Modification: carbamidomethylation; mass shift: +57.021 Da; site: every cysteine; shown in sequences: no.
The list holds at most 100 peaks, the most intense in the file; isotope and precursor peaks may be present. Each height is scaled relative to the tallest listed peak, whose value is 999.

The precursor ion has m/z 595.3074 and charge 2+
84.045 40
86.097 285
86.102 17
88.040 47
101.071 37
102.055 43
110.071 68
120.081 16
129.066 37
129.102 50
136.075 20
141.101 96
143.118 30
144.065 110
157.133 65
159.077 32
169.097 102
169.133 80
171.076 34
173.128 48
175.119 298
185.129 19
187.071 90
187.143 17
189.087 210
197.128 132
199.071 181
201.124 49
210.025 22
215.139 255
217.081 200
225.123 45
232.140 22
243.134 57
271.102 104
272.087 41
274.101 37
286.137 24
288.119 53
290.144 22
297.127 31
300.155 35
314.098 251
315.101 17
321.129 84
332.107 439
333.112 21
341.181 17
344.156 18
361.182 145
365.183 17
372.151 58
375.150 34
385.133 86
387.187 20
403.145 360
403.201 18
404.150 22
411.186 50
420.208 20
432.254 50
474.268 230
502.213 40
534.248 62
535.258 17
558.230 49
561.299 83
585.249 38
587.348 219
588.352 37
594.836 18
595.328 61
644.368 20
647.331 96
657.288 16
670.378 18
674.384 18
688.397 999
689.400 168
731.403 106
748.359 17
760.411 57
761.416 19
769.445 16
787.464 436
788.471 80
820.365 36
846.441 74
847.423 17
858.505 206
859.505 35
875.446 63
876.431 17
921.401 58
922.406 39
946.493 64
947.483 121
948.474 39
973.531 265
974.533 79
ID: DTDAVTLLADR - 0.99
Calculated mass: 1188.5986 Da
Share of listed intensity explained: 70%
Bond coverage: 9 of 10
Source protein: Transcription antitermination protein NusB (nusB, A0A9R0U841)
Position in protein: 34-44
Species: Amycolatopsis mediterranei
Observed mass: 1188.600 Da
Interpreted peaks:
m/z 688.40: y6
m/z 332.11: b3
m/z 787.46: y7
m/z 403.15: b4
m/z 175.12: y1
m/z 86.10: immonium L/I
m/z 973.53: y9
m/z 215.14: internal-TL
m/z 314.10: b3-H2O
m/z 474.27: y4
m/z 587.35: y5
m/z 189.09: a2
m/z 858.51: y8
m/z 217.08: b2
m/z 199.07: b2-H2O
m/z 689.40: y6 isotope
m/z 361.18: y3
m/z 197.13: internal-TL-H2O
m/z 187.07: internal-DA
m/z 385.13: b4-H2O
m/z 788.47: y7 isotope
m/z 974.53: y9 isotope
m/z 157.13: internal-LA-CO
m/z 288.12: internal-TDA
m/z 201.12: internal-VT
m/z 173.13: internal-VT-CO
m/z 88.04: a1
m/z 502.21: b5
m/z 585.25: b6-H2O
m/z 588.35: y5 isotope
m/z 300.16: internal-LAD
m/z 859.51: y8 isotope
m/z 375.15: a4
m/z 159.08: internal-DA-CO
m/z 286.14: internal-DAV
m/z 290.14: y2
m/z 404.15: b4 isotope
m/z 333.11: b3 isotope
m/z 387.19: internal-TDAV
m/z 185.13: internal-LA
m/z 344.16: y3-NH3
m/z 315.10: b3-H2O isotope
m/z 187.14: internal-TL-CO
Likely also present: ELTDGLESLGR [z=2] - y2 232.14, b2 243.13, y4 432.25, y5 561.30, y6 674.38, y7 731.40, y9 947.48

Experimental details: Source species: Amycolatopsis mediterranei S699. Sample details: material: cells. Protease for the digest: trypsin. The spectra were recorded on Q Exactive.